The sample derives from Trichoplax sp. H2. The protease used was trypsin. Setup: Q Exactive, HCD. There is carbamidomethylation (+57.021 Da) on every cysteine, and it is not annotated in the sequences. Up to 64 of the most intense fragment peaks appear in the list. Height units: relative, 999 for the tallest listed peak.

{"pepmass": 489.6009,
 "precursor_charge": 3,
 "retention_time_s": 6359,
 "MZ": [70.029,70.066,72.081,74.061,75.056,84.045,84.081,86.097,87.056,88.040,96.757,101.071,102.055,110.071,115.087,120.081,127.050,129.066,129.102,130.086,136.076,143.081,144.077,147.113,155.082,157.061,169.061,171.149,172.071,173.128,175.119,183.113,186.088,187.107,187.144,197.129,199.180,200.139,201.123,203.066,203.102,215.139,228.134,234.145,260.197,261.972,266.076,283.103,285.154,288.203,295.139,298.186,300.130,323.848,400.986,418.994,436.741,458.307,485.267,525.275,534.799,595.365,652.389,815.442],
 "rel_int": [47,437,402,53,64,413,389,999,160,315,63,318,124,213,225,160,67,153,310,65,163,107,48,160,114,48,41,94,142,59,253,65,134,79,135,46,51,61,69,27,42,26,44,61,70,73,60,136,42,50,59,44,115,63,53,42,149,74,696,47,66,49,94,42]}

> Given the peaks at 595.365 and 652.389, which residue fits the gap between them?
With a residue mass of 57.021, glycine (G) matches the gap of 57.024.

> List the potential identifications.
1. NGQVVPGYGHAVLR (99%)

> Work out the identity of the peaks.
y1+: 175.119
y2+: 288.203
y4+: 458.307
y5+: 595.365
y5++: 298.186
y6+: 652.389
y7+: 815.442
y8++: 436.741
y9++: 485.267
y10++: 534.799
b2+: 172.071
b3+: 300.130
b3-NH3+: 283.103
a1+: 87.056
a2+: 144.077
PG internal: 155.082
GQ internal: 186.088
VP internal: 197.129
QV-CO internal: 200.139
QV internal: 228.134
GQV internal: 285.154
imm P: 70.066
imm V: 72.081
imm Q-NH3: 84.045
imm L/I: 86.097
imm Q: 101.071
imm H: 110.071
imm Y: 136.076

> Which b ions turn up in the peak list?
b2 and b3.

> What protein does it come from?
Citrate synthase (TRIADDRAFT_54073, B3RR13, Trichoplax adhaerens), residues 355 to 368.

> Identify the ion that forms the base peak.
What appears at m/z 86.097 is imm L/I, namely the immonium ion of leucine or isoleucine.